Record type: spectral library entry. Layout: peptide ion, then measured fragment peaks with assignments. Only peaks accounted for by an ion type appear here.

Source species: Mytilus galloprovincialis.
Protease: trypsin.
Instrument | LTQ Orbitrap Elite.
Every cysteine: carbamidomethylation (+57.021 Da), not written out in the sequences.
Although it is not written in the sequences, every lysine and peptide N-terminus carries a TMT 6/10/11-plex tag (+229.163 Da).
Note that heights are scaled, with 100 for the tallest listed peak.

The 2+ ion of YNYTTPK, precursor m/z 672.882
230.17 ... 100 tag ion; 365.24 ... 24 a1; 376.28 ... 19 y1; 393.23 ... 19 b1; 473.33 ... 92 y2
479.28 ... 7 a2; 507.28 ... 26 b2; 574.38 ... 17 y3; 642.35 ... 24 a3; 670.34 ... 28 b3
675.42 ... 15 y4; 743.39 ... 9 a4; 771.39 ... 24 b4; 838.49 ... 11 y5; 844.44 ... 9 a5
854.43 ... 7 b5-H2O; 872.44 ... 34 b5; 952.53 ... 10 y6
Posterior probability: 0.99

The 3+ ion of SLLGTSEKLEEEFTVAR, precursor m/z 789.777
175.12 ... 38 y1; 229.13 ... 17 y2-NH3; 230.17 ... 100 tag ion; 317.20 ... 30 b1; 402.29 ... 18 a2
430.29 ... 34 b2; 543.37 ... 25 b3; 593.34 ... 23 y5; 600.39 ... 14 b4; 701.44 ... 18 b5
851.42 ... 25 y7; 980.47 ... 25 y8; 1093.54 ... 37 y9
Posterior probability: 0.99

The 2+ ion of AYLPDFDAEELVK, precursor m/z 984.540
213.09 ... 9 PD internal; 230.17 ... 56 tag ion; 273.21 ... 21 a1; 301.21 ... 66 b1; 376.28 ... 32 y1
436.28 ... 25 a2; 464.27 ... 100 b2; 475.18 ... 19 PDFD internal; 475.34 ... 18 y2; 546.21 ... 8 PDFDA internal
549.36 ... 18 a3; 577.35 ... 59 b3; 588.43 ... 22 y3; 717.47 ... 15 y4; 789.43 ... 23 b5
846.51 ... 9 y5; 917.55 ... 11 y6; 1051.52 ... 20 b7; 1179.64 ... 13 y8; 1380.64 ... 15 b10
1391.72 ... 25 y10; 1392.72 ... 30 y10 M+1
Posterior probability: 0.99

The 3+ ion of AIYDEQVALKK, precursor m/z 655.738
136.08 ... 8 immonium Y; 230.17 ... 100 tag ion; 273.21 ... 16 a1; 301.21 ... 37 b1; 376.28 ... 36 y1
414.29 ... 19 b2; 577.35 ... 12 b3; 692.38 ... 53 b4; 733.53 ... 15 y2; 821.42 ... 28 b5
846.62 ... 22 y3; 917.65 ... 34 y4; 949.49 ... 43 b6; 1016.72 ... 12 y5; 1048.55 ... 13 b7
1119.59 ... 16 b8; 1232.66 ... 12 b9
Posterior probability: 0.99

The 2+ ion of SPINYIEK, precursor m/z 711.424
136.08 ... 6 immonium Y; 230.17 ... 100 tag ion; 289.21 ... 30 a1; 317.20 ... 41 b1; 325.19 ... 14 PIN internal
376.28 ... 35 y1; 488.25 ... 11 PINY internal; 499.35 ... 12 a3; 505.32 ... 36 y2; 527.34 ... 6 b3
618.40 ... 22 y3; 641.38 ... 20 b4; 776.45 ... 15 a5; 781.46 ... 21 y4; 804.45 ... 31 b5
895.51 ... 37 y5; 917.53 ... 15 b6; 1008.58 ... 9 y6; 1046.57 ... 11 b7; 1105.64 ... 49 y7
Posterior probability: 0.99